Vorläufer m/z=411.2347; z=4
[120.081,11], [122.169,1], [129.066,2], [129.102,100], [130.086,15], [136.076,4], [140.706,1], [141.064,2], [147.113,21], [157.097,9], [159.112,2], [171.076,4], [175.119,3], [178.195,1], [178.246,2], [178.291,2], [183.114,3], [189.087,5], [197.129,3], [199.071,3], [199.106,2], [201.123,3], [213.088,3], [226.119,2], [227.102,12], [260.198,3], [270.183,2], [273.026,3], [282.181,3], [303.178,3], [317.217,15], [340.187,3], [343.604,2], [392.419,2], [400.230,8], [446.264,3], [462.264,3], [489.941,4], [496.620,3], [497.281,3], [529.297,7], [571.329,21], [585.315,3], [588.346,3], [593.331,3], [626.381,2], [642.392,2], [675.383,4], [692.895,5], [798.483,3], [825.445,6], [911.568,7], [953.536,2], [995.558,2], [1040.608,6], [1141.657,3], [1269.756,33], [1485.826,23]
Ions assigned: 147.113 [y1]; 260.198 [y2]; 317.217 [y3]; 159.112 [y3++]; 529.297 [y5]; 798.483 [y7]; 911.568 [y8]; 1040.608 [y9]; 1141.657 [y10]; 571.329 [y10++]; 1269.756 [y11]; 692.895 [y12++]; 462.264 [y12+++]; 1485.826 [y13]; 157.097 [b2]; 130.086 [y1-NH3]; 626.381 [y11-H2O++]; 129.102 [a2]; 183.114 [VT-H2O internal]; 201.123 [VT internal]; 213.088 [PD internal]
Potential peptides: {"GVTDKTELRLPDGLK": 0.99}
Modified residues: none
Molecular formula: C71H124N20O24
Calculated monoisotopic mass: 1640.9097 Da
Precursor neutral mass: 1640.910 Da
Order taken from the database: G1-V2, R9-L10, P11-D12

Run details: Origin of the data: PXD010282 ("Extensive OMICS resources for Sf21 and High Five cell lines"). Species in the dataset: Spodoptera frugiperda and Trichoplusia ni. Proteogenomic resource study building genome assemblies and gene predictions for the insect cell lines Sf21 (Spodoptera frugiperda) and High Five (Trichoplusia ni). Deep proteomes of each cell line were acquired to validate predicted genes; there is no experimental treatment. Experimental condition: strain: High Five; material: cells; extract: tryptic peptides, high pH reversed-phase prefractionated; method: MaxQuant Andromeda peak list, HCD FTMS. Proteins were proteolysed with trypsin. Fragment m/z values are singly charged equivalents where a charge could be assigned, and as recorded otherwise.